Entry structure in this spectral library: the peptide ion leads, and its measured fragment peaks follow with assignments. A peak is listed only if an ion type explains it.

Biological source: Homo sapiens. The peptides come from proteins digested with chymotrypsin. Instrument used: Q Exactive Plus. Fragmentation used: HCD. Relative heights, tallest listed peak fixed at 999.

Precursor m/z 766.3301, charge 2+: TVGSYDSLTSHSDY
110.072	66 (imm H)
136.076	147 (imm Y)
173.128	999 (a2)
182.081	54 (y1)
201.123	275 (b2)
215.139	29 (int(LT))
225.098	49 (int(SH))
258.145	54 (b3)
327.166	30 (b4-H2O)
345.179	30 (b4)
521.197	100 (y4)
608.229	80 (y5)
709.279	119 (y6)
822.360	31 (y7)
909.393	96 (y8)
1006.410	30 (y9-H2O)
1024.420	111 (y9)
1187.493	59 (y10)
1274.528	42 (y11)
1313.531	54 (y12-H2O)
1331.538	268 (y12)
Conf.: 99%